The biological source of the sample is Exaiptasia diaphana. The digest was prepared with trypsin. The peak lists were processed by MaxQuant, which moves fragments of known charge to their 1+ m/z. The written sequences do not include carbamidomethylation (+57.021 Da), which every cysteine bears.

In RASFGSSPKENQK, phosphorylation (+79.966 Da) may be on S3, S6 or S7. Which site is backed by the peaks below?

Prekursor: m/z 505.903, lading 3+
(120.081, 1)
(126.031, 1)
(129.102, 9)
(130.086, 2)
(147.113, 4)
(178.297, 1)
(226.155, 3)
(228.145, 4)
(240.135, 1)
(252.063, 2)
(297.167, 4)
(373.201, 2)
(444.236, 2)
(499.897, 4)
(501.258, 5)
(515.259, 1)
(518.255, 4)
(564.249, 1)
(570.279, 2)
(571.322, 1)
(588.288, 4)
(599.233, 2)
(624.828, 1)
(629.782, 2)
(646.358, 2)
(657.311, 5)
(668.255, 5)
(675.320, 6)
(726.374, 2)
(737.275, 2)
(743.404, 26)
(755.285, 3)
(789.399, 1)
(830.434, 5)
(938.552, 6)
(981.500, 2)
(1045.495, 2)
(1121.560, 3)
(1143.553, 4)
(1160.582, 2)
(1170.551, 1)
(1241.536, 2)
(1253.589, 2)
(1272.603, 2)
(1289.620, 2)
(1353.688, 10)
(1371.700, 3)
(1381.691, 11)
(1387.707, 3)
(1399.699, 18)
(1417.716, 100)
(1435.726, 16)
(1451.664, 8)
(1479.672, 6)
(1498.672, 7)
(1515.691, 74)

site: S3 | peptide: RAS[+79.9663]FGSSPKENQK. Compatible with b5 at 599.233 and y10 at 1121.560: S3. Not compatible: S6. Fits S3, not S7: b5 at 599.233, y7 at 830.434 and y10 at 1121.560.

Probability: 0.99
What each peak is: {"120.081": "imm. F", "129.102": "y1-H2O", "130.086": "y1-NH3", "147.113": "y1", "228.145": "b2", "297.167": "b3-H3PO4", "444.236": "b4-H3PO4", "499.897": "p-H2O 3+", "501.258": "b5-H3PO4", "515.259": "b10-H3PO4 2+", "518.255": "y4", "564.249": "b10 2+", "588.288": "b6-H3PO4", "599.233": "b5", "646.358": "y5", "668.255": "b6-H2O", "675.320": "b7-H3PO4", "726.374": "y6-NH3", "743.404": "y6", "755.285": "b7-H2O", "830.434": "y7", "1121.560": "y10", "1143.553": "b11-H3PO4", "1241.536": "b11", "1515.691": "p"}